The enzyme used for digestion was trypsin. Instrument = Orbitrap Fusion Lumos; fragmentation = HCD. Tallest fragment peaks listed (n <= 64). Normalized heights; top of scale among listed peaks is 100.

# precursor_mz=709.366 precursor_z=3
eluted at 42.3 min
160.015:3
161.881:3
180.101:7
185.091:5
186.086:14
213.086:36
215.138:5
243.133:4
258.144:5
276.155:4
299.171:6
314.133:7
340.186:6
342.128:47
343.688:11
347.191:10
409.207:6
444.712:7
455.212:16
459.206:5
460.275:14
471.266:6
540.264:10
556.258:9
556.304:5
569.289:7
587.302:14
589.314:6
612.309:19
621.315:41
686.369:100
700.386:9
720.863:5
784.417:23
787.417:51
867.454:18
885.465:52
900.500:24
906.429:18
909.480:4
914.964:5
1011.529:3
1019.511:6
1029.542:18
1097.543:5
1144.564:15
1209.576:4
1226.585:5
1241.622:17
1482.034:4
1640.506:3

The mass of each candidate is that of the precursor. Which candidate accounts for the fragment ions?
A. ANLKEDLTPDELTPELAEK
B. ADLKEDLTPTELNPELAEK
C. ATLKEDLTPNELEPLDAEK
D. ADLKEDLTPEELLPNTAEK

Chosen: A (ANLKEDLTPDELTPELAEK). How many b and y ions match? 20 for A, 7 for B, 2 for C and 2 for D.

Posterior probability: 99%
Fragment ions: [(276.155, "y2"), (347.191, "y3"), (460.275, "y4"), (589.314, "y5"), (686.369, "y6"), (343.688, "y6^2+"), (787.417, "y7"), (900.500, "y8"), (1029.542, "y9"), (1144.564, "y10"), (1241.622, "y11"), (621.315, "y11^2+"), (186.086, "b2"), (299.171, "b3"), (556.304, "b5"), (784.417, "b7"), (885.465, "b8"), (1097.543, "b10"), (1226.585, "b11"), (720.863, "b13^2+"), (258.144, "y2-H2O"), (1011.529, "y9-H2O"), (612.309, "y11-H2O^2+"), (1019.511, "y18-NH3^2+"), (867.454, "b8-H2O"), (185.091, "internal PD-CO"), (213.086, "internal PD"), (215.138, "internal LT"), (243.133, "internal EL"), (314.133, "internal TPD"), (340.186, "internal PEL"), (342.128, "internal PDE"), (455.212, "internal PDEL"), (459.206, "internal EDLT"), (540.264, "internal PELAE"), (556.258, "internal PDELT")]